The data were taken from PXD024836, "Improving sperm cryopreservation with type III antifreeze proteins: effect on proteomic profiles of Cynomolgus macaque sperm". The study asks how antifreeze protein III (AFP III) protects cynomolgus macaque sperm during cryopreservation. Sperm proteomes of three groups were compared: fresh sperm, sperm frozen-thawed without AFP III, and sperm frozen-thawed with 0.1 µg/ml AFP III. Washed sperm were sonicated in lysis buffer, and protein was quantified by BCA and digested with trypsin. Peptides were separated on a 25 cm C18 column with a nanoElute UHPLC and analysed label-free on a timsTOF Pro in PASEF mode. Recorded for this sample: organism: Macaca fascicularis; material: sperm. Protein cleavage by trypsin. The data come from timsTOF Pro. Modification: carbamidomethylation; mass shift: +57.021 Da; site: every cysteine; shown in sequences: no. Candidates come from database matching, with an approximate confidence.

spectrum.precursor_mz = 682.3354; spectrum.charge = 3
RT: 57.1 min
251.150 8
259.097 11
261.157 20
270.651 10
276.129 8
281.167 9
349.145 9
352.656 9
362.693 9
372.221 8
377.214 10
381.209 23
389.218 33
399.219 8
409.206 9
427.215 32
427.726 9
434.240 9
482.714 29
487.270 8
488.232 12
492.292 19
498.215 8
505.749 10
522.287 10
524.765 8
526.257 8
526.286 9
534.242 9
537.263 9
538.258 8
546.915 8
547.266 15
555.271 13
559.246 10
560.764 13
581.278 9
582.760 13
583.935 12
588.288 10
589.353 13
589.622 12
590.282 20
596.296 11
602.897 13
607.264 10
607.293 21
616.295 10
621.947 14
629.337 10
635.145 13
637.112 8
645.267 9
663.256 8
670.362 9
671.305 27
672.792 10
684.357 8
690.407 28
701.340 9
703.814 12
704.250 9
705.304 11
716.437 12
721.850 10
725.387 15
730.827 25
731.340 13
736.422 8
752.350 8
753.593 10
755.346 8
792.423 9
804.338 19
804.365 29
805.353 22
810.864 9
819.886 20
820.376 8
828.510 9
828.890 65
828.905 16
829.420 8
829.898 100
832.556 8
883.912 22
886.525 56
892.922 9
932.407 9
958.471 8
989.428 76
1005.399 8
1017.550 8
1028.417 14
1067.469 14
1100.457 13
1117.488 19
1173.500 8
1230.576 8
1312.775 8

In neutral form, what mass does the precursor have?
That works out to 2043.984 Da: (m/z − 1.00728) × 3.

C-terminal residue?
R = arginine.

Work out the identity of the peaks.
- y4, 588.29
- y6 +TD, 804.37
- y7 +Q, 932.41
- y8 +G, 989.43
- y9 +Q, 1117.49
- y9^2, 559.25
- y10 +L, 1230.58
- y12^2 +TE, 730.83
- y14^2 +PV, 828.91
- y15^2 +Q, 892.92
- b2 +LF, 261.16
- b3 +Q, 389.22
- y9-NH3, 1100.46
- y10-NH3^2, 607.29
- y11-H2O^2, 671.31
- y12-H2O^2, 721.85
- y14-H2O^2, 819.89
- y14-NH3^2, 820.38
- y15-H2O^2, 883.91
- int(PVTE), 427.22

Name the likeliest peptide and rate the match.
#1 LFQPVTELQGQTDFEHR - 0.99

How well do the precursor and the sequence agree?
Theoretical m/z = 682.3411, thus error = -8.3 ppm.

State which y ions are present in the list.
y4, y6, y7, y8, y9, y10, y12, y14 and y15.